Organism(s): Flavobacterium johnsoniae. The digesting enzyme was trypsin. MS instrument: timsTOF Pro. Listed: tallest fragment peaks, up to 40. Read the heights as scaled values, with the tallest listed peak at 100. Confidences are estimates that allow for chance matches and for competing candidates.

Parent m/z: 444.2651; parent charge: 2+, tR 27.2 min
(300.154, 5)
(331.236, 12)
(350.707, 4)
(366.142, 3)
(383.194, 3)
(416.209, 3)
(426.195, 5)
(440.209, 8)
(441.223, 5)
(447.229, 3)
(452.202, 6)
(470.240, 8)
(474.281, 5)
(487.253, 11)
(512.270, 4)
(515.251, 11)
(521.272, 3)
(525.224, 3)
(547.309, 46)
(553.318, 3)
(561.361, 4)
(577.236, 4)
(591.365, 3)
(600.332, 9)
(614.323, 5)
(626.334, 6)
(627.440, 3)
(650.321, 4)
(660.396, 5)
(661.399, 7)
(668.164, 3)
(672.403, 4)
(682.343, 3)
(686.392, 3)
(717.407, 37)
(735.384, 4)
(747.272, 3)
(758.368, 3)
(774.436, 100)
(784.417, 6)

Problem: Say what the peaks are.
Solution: {"331.236": "y3", "547.309": "y5", "660.396": "y6", "717.407": "y7", "774.436": "y8"}

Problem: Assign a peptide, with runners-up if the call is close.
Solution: LGGISEALK
ID confidence: 99%